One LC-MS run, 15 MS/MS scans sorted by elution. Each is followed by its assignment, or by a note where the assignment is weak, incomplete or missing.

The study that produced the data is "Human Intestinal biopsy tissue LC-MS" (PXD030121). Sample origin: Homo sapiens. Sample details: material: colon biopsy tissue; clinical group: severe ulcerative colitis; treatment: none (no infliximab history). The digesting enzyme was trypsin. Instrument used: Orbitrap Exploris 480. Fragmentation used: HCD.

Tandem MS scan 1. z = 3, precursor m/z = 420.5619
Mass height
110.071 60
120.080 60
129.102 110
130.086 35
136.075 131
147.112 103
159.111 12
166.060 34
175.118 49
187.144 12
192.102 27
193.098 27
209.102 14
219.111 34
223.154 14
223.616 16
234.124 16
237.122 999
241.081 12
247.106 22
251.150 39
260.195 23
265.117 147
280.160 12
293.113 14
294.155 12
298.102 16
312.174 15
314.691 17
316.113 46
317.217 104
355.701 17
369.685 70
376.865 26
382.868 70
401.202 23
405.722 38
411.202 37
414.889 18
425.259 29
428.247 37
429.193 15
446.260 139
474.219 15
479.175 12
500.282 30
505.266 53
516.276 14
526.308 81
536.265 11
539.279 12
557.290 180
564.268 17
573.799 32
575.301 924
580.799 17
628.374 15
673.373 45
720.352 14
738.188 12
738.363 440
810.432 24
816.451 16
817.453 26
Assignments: y1 +R = 175.118 | y2 +H = 312.174 | y3 +L = 425.259 | y4 +T = 526.308 | y5 +F = 673.373 | y6 +H = 810.432 | y6(2+) = 405.722 | y8(2+) +AQ = 505.266 | y9(2+) +H = 573.799 | y9(3+) = 382.868 | b2 +LH = 251.150 | b5(2+) +AQH = 294.155 | a2 = 223.154 | precursor-NH3(3+) = 414.889 | imm H = 110.071 | imm F = 120.080
First choice: LHAQHFTLHR - high
Calculated mass: 1258.6683 Da
Looks chimeric with: TYEEGLK, charge 2, m/z 420.21; its peaks: y1 = 147.112 | y2 = 260.195 | b2 = 265.117 | y3 = 317.217 | y4 = 446.260 | y5 = 575.301 | y6 = 738.363

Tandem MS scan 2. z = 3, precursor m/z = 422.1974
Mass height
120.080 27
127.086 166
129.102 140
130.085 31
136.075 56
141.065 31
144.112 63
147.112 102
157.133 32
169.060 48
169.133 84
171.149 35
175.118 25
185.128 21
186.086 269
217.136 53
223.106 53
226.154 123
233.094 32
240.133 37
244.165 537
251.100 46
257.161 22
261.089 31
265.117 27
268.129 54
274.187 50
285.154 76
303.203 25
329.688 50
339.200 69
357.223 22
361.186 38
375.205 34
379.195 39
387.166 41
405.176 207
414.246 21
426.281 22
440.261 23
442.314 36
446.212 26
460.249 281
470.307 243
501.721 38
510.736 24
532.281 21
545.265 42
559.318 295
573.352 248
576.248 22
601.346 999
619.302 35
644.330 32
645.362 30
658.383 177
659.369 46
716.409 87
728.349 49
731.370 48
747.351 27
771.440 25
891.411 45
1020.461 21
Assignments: y1 +K = 147.112 | y3 +GV = 303.203 | y4 +H = 440.261 | y6 +C(+57.02)Q = 728.349 | y7 +Y = 891.411 | y7(2+) = 446.212 | y8 +E = 1020.461 | y8(2+) = 510.736 | y9(2+) +M = 576.248 | y1-H2O = 129.102 | y1-NH3 = 130.085 | y8-H2O(2+) = 501.721 | a2 = 217.136 | imm Y = 136.075
First choice: LMEYC(+57.02)QHGVK - high
Calculated mass: 1263.5740 Da

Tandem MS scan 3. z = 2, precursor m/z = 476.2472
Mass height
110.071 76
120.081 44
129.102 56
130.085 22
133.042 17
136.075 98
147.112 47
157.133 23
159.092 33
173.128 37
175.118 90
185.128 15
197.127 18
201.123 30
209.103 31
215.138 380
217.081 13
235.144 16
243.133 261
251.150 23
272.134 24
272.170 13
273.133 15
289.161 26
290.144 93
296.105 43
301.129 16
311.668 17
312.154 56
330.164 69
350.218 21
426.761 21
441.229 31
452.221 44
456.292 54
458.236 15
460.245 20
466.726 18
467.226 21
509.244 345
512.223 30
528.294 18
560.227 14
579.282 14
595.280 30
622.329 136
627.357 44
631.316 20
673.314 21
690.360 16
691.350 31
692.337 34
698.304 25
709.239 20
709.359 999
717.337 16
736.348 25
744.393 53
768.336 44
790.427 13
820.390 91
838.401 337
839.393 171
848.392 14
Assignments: y1 +R = 175.118 | y2 +N = 289.161 | y3 +Y = 452.221 | y4 +G = 509.244 | y5 +L = 622.329 | y5(2+) = 311.668 | y6 +S = 709.359 | y7 +E = 838.401 | b2 +IE = 243.133 | b3 +S = 330.164 | y2-NH3 = 272.134 | y6-H2O = 691.350 | y6-NH3 = 692.337 | y7-H2O = 820.390 | b3-H2O = 312.154 | a2 = 215.138 | internal SL-CO = 173.128 | internal SL = 201.123 | internal ES = 217.081 | imm Y = 136.075
First choice: IESLGYNR - very high
Calculated mass: 950.4821 Da

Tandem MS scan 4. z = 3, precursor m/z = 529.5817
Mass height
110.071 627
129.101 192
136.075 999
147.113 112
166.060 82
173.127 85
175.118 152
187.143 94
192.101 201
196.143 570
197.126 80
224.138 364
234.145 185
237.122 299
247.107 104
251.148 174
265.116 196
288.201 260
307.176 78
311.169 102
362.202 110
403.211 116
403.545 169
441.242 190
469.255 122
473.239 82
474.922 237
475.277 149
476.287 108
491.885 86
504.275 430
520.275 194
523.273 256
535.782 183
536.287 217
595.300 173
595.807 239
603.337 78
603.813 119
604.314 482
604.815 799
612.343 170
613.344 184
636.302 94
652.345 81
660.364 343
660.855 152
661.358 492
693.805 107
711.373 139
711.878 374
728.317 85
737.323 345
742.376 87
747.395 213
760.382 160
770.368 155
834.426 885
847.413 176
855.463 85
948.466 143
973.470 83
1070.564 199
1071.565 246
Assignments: y1 +R = 175.118 | y3 +FF = 469.255 | y6 +PGH = 760.382 | y7 +S = 847.413 | y8 +T = 948.466 | y11(2+) +GEH = 636.302 | y12(2+) +D = 693.805 | y13(2+) +S = 737.323 | y13(3+) = 491.885 | y13-H2O(2+) = 728.317 | a2 = 173.127 | imm H = 110.071
First choice: LSDGEHTSPGHFFR - high
Calculated mass: 1585.7274 Da

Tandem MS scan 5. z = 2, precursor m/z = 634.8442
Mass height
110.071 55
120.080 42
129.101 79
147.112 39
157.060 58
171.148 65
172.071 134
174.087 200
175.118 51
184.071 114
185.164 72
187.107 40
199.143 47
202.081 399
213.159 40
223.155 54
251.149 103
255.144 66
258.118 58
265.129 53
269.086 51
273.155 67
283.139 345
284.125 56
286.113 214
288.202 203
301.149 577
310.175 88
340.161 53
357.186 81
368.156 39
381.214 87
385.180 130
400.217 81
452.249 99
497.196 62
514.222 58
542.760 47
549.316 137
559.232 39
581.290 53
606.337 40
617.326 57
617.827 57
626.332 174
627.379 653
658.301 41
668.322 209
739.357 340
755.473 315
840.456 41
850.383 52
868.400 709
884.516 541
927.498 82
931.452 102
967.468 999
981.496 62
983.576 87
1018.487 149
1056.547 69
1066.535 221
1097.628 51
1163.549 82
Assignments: y1 +R = 175.118 | y2 +L = 288.202 | y5 +PLE = 627.379 | y6 +K = 755.473 | y7 +E = 884.516 | y8 +V = 983.576 | y9 +N = 1097.628 | y9(2+) = 549.316 | y10(2+) +N = 606.337 | b2 +GN = 172.071 | b3 +N = 286.113 | b4 +V = 385.180 | b5 +E = 514.222 | b9 = 981.496 | y3-NH3 = 400.217 | b3-NH3 = 269.086 | b4-NH3 = 368.156 | b5-NH3 = 497.196 | a3 = 258.118 | a4 = 357.186 | precursor-NH3(2+) = 626.332
First choice: GNNVEKPLELR - high
Calculated mass: 1267.6884 Da

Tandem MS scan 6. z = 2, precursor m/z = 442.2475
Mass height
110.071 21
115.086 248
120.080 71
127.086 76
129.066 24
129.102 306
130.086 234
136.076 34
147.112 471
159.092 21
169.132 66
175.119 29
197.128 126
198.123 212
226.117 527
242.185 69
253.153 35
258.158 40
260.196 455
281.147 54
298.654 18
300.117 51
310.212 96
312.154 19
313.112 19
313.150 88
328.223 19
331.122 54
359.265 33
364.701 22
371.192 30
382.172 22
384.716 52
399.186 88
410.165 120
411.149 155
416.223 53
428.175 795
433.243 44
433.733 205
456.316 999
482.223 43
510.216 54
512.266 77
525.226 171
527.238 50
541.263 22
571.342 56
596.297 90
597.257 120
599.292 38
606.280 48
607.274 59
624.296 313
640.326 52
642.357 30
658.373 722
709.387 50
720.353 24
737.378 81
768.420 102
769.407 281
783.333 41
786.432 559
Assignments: y1 +K = 147.112 | y2 +L = 260.196 | y3 +V = 359.265 | y4 +P = 456.316 | b3 +YTY = 428.175 | b4 +P = 525.226 | b5 +V = 624.296 | b6 +L = 737.378 | y1-H2O = 129.102 | y1-NH3 = 130.086 | y2-H2O = 242.185 | b3-H2O = 410.165 | b5-H2O = 606.280 | a6 = 709.387 | precursor-H2O(2+) = 433.243 | precursor-NH3(2+) = 433.733 | internal PV-CO = 169.132 | internal PV = 197.128 | internal PVL = 310.212 | imm Y = 136.076
First choice: YTYPVLK - moderate

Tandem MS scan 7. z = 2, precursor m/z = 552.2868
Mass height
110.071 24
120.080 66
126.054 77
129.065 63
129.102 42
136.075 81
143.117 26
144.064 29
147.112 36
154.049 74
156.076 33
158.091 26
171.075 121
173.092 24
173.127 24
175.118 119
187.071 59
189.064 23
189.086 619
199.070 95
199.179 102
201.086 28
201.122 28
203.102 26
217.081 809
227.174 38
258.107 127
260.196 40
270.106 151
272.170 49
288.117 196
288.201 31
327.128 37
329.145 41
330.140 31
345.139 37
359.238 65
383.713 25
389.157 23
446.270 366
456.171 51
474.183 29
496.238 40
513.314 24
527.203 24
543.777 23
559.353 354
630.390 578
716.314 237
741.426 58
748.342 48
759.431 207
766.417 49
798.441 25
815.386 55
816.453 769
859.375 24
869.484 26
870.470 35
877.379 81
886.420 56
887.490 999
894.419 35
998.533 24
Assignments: y1 +R = 175.118 | y2 +L = 288.201 | y3 +A = 359.238 | y4 +S = 446.270 | y5 +L = 559.353 | y6 +A = 630.390 | y7 +E = 759.431 | y8 +G = 816.453 | y9 +A = 887.490 | b2 +SE = 217.081 | b3 +A = 288.117 | b4 +G = 345.139 | b5 +E = 474.183 | y1-NH3 = 158.091 | y7-H2O = 741.426 | y8-H2O = 798.441 | y9-H2O = 869.484 | y9-NH3 = 870.470 | b2-H2O = 199.070 | b3-H2O = 270.106 | b4-H2O = 327.128 | b5-H2O = 456.171 | b6-H2O = 527.203 | a2 = 189.086 | precursor-NH3(2+) = 543.777 | internal AG = 129.065 | internal EA-CO = 173.092 | internal LS-CO = 173.127 | internal GE = 187.071 | internal EA = 201.086 | internal LS = 201.122 | internal EAG = 258.107 | internal AGEA = 329.145
First choice: SEAGEALSALR - very high
Calculated mass: 1102.5619 Da

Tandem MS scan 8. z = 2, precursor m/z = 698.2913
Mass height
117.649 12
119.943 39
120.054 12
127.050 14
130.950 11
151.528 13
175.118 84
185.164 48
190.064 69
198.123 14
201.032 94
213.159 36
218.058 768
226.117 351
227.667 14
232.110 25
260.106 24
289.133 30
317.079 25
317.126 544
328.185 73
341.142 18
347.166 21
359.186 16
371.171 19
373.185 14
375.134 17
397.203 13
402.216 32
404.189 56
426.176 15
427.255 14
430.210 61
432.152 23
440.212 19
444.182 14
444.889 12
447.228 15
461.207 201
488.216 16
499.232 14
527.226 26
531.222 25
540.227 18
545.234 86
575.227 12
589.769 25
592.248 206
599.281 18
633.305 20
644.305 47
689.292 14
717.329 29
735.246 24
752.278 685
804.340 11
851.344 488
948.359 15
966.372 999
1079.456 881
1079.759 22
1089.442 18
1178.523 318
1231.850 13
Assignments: y1 +R = 175.118 | y3 +GD = 347.166 | y4 +G = 404.189 | y5 +G = 461.207 | y6 +M = 592.248 | y7 +C(+57.02) = 752.278 | y8 +V = 851.344 | y8(2+) = 426.176 | y9 +D = 966.372 | y10 +L = 1079.456 | y10(2+) = 540.227 | y11 +V = 1178.523 | y11(2+) = 589.769 | b2 +GC(+57.02) = 218.058 | b3 +V = 317.126 | b4 +L = 430.210 | b5 +D = 545.234 | b6 +V = 644.305 | b7 +C(+57.02) = 804.340 | y5-NH3 = 444.182 | y6-NH3 = 575.227 | y7-NH3 = 735.246 | y9-H2O = 948.359 | y10-H2O(2+) = 531.222 | b5-H2O = 527.226 | a2 = 190.064 | a3 = 289.133 | a4 = 402.216 | precursor-H2O(2+) = 689.292 | internal VL-CO = 185.164 | internal VL = 213.159 | internal C(+57.02)V-CO = 232.110 | internal C(+57.02)V = 260.106 | internal VLD = 328.185 | internal DVC(+57.02) = 375.134 | internal VLDV = 427.255 | internal C(+57.02)VLD = 488.216
First choice: GC(+57.02)VLDVC(+57.02)MGGGDR - very high
Calculated mass: 1394.5741 Da

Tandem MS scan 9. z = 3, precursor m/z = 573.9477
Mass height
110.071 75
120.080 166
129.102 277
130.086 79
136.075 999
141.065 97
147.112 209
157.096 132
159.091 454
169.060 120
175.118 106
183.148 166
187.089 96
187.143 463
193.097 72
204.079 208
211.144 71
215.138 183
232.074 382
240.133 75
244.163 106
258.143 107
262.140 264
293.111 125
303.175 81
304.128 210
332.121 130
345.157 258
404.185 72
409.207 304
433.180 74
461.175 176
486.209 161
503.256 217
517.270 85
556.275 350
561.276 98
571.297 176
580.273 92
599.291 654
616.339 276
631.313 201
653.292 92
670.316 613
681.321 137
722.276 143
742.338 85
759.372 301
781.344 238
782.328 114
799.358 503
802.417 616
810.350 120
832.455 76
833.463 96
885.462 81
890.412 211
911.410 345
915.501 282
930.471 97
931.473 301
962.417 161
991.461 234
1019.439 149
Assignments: y1 +K = 147.112 | y6 = 580.273 | y7 +T = 681.321 | y9 +TE = 911.410 | y11(2+) +PI = 561.276 | b5 = 486.209 | b6 +I = 599.291 | y1-H2O = 129.102 | y1-NH3 = 130.086 | a6 = 571.297 | imm H = 110.071 | imm F = 120.080
First choice: HGFSGIPITETGTMGSK - high
Calculated mass: 1718.8298 Da
Looks chimeric with: EGYENFFDK, charge 2, m/z 574.75; its peaks: y2 = 262.140 | y3 = 409.207 | y4 = 556.275 | y5 = 670.316 | y6 = 799.358 | y7 = 962.417 | y8 = 1019.439

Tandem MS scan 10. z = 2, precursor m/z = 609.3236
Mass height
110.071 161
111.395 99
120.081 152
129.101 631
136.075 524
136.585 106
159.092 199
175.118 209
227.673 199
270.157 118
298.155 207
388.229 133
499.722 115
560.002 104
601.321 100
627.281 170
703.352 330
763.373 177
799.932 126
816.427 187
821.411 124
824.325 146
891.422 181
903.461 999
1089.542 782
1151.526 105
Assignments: y1 +R = 175.118 | y4 +GGV = 388.229 | y6 +WE = 703.352 | y7 +L = 816.427 | y8 +S = 903.461 | y9 +W = 1089.542 | b2-NH3 = 298.155 | imm W = 159.092
First choice: KWSLWEGGVR - very high
Calculated mass: 1216.6353 Da

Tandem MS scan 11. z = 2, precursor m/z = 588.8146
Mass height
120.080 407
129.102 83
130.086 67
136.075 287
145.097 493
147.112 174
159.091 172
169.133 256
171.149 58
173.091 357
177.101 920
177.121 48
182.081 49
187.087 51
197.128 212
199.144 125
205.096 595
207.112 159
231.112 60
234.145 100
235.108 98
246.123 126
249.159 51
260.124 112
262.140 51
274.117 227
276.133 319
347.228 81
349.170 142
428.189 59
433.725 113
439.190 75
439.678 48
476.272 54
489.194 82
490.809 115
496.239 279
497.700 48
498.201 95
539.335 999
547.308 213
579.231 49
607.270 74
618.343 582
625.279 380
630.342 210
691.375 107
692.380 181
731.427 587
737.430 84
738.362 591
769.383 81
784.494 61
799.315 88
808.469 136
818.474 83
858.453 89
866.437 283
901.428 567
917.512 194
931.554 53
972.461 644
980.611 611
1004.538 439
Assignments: y1 +K = 147.112 | y2 +S = 234.145 | y3 +L = 347.228 | y4 +E = 476.272 | y5 +A = 547.308 | y6 +A = 618.343 | y7 +L = 731.427 | y8 +W = 917.512 | y9 +S = 1004.538 | b2 +TA = 173.091 | b3 +S = 260.124 | y1-H2O = 129.102 | y1-NH3 = 130.086 | b4-H2O = 428.189 | a2 = 145.097 | imm W = 159.091
First choice: TASWLAAELSK - very high
Calculated mass: 1175.6186 Da
Looks chimeric with: GFAYIEFSDK, charge 2, m/z 588.78; its peaks: b2 = 205.096 | y2 = 262.140 | b3 = 276.133 | y3 = 349.170 | y4 = 496.239 | y5 = 625.279 | y6 = 738.362 | y7 = 901.428 | y8 = 972.461

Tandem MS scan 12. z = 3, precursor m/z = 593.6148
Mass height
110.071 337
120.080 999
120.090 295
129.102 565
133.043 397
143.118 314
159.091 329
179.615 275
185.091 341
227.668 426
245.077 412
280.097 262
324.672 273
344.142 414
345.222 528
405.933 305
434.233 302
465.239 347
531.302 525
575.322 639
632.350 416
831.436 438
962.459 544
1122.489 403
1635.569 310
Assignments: y3 +GLR = 345.222 | y4 +W = 531.302 | y5 +T = 632.350 | y9 = 962.459 | y10 +C(+57.02) = 1122.489 | b2 +ED = 245.077 | b3 +V = 344.142 | imm C(cam) = 133.043 | imm W = 159.091
First choice: EDVIVTC(+57.02)SGDATWGLR - high
Calculated mass: 1777.8305 Da

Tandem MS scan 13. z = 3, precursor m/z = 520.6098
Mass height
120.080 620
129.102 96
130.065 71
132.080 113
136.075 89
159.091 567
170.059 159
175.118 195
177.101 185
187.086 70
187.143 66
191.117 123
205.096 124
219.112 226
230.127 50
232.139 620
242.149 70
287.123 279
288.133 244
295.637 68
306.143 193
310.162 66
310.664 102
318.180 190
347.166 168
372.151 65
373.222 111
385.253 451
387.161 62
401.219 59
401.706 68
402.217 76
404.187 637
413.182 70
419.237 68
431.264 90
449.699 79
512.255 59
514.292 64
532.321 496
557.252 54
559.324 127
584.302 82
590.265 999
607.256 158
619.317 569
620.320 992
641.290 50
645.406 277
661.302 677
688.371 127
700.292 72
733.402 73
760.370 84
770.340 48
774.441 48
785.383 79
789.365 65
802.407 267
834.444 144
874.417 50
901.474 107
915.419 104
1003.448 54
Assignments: y1 +R = 175.118 | y3 +PL = 385.253 | y4 +F = 532.321 | y5 +L = 645.406 | b7 = 915.419 | b3-NH3 = 413.182 | b5-NH3 = 641.290 | b6-NH3 = 770.340 | b7-NH3(2+) = 449.699 | imm F = 120.080 | imm W = 159.091
First choice: WDKVEEQLFPLR - high
Calculated mass: 1558.8144 Da

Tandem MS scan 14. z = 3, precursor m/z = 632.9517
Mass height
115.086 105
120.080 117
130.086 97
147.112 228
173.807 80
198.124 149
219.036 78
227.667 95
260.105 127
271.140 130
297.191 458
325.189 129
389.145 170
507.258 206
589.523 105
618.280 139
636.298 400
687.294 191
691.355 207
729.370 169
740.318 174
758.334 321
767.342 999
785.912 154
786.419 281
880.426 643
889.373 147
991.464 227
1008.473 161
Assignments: y1 +K = 147.112 | y4 +QMT = 507.258 | y5 +E = 636.298 | y6 +M = 767.342 | y7 +I = 880.426 | y8 +Q = 1008.473 | b3 +AAQ = 271.140 | b7 = 687.294 | b8 +A = 758.334 | b9 +M = 889.373 | y1-NH3 = 130.086 | y8-NH3 = 991.464 | b8-H2O = 740.318 | a2 = 115.086 | internal MQ = 260.105
First choice: AAQTAEDAMQIMEQMTK - very high
Calculated mass: 1895.8427 Da

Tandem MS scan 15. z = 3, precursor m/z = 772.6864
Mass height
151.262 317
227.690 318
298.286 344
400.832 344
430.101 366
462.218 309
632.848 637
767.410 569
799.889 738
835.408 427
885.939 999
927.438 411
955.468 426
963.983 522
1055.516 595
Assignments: y7 = 767.410 | y8 +C(+57.02) = 927.438 | y9 +Q = 1055.516 | y14(2+) = 799.889 | y15(2+) +A = 835.408 | y16(2+) +T = 885.939 | y18(2+) +GV = 963.983 | y18-NH3(2+) = 955.468 | b4-NH3 = 430.101
First choice: DNC(+57.02)GVTALMDAIQC(+57.02)GHIDVAR - high
Calculated mass: 2315.0457 Da